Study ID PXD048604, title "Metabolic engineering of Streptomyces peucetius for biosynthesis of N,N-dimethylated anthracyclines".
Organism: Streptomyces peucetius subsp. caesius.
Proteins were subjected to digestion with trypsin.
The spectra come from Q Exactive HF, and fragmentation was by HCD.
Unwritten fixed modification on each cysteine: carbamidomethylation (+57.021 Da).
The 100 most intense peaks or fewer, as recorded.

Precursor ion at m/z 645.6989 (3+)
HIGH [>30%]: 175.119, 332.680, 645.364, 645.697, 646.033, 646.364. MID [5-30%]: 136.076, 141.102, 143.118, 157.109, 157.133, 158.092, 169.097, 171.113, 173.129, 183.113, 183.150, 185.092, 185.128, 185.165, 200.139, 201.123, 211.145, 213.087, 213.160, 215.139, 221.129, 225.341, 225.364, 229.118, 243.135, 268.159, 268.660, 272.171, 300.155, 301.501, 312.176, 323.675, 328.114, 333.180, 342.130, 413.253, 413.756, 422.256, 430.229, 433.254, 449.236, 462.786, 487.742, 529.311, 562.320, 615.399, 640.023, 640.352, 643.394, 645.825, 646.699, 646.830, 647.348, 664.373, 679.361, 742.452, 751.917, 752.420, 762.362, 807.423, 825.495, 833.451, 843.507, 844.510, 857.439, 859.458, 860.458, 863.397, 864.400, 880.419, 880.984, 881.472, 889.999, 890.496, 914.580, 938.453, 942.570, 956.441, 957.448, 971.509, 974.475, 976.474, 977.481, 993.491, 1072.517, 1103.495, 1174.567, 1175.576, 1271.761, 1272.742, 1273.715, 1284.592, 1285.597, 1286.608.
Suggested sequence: RIYPIVTVITDEGFRR [highly likely] or RIYPIVTVITEDGFRR [less likely]
The fragments do not clearly separate these candidates.
Chemical formula: C88H143N25O24
Theoretical neutral mass: 1934.0738 Da
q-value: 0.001
Protein's organism: Streptomyces peucetius
Precursor neutral mass: 1934.075 Da
Explained peaks (first sequence): [(136.076, "Y immonium"), (157.109, "y1-18"), (158.092, "y1-17"), (173.129, "int VT-28"), (175.119, "y1"), (183.113, "int VT-18"), (183.150, "int PI-28"), (185.165, "int IV-28"), (201.123, "int VT"), (211.145, "int PI"), (213.160, "int IV"), (215.139, "int IT"), (268.159, "y4(2+)"), (268.660, "y4(2+)+i"), (323.675, "y5-18(2+)"), (332.680, "y5(2+)"), (333.180, "y5(2+)+i"), (413.253, "b7-18(2+)"), (413.756, "b7-18(2+)+i"), (422.256, "b7(2+)"), (433.254, "b3"), (462.786, "b8-18(2+)"), (615.399, "a5"), (640.023, "p-17(3+)"), (640.352, "p-17(3+)+i"), (643.394, "b5"), (645.697, "p(3+)"), (646.033, "p(3+)+i"), (646.364, "p(3+)+2i"), (646.699, "p(3+)+3i"), (742.452, "b6"), (751.917, "y13(2+)"), (752.420, "y13(2+)+i"), (762.362, "y6-17"), (825.495, "b7-18"), (833.451, "y14(2+)"), (843.507, "b7"), (844.510, "b7+i"), (863.397, "y7-17"), (864.400, "y7-17+i"), (880.419, "y7"), (880.984, "b15(2+)"), (881.472, "y15-17(2+)"), (889.999, "y15(2+)"), (890.496, "y15(2+)+i"), (914.580, "a8"), (942.570, "b8"), (976.474, "y8-17"), (977.481, "y8-17+i"), (993.491, "y8"), (1271.761, "b11")]